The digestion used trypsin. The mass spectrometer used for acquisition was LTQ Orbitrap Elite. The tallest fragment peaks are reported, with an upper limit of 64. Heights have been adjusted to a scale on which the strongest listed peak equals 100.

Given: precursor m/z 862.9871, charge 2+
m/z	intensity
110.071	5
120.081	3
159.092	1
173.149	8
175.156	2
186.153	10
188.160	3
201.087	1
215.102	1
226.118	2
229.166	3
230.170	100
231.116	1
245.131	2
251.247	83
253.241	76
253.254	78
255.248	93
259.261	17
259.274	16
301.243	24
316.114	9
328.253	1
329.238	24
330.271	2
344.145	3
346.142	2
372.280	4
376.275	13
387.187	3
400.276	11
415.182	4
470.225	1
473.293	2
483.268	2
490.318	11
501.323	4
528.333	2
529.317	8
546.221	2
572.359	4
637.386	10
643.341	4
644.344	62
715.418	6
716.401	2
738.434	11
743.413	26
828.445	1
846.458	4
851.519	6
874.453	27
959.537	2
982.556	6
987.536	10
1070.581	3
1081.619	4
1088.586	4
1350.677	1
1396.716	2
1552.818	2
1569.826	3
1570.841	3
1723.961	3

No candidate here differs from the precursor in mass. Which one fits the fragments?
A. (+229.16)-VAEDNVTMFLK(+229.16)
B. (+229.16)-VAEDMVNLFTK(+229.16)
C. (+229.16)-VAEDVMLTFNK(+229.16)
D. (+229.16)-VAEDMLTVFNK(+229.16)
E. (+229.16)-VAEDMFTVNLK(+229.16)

(+229.16)-VAEDVMLTFNK(+229.16) (C). Matched b and y ion counts: 7 for A, 9 for B, 15 for C, 10 for D and 7 for E.

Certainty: confident
Annotated peaks:
* 120.081 = F immonium
* 230.170 = intact tag
* 301.243 = a1+
* 316.114 = int AED
* 329.238 = b1+
* 344.145 = int EDV
* 346.142 = int DVM
* 372.280 = a2+
* 376.275 = y1+
* 400.276 = b2+
* 415.182 = int AEDV
* 473.293 = y2-NH3+
* 483.268 = y6-NH3++
* 490.318 = y2+
* 501.323 = a3+
* 529.317 = b3+
* 637.386 = y3+
* 644.344 = b4+
* 715.418 = a5+
* 738.434 = y4+
* 743.413 = b5+
* 846.458 = a6+
* 851.519 = y5+
* 874.453 = b6+
* 959.537 = a7+
* 982.556 = y6+
* 987.536 = b7+
* 1070.581 = b8-H2O+
* 1081.619 = y7+
* 1088.586 = b8+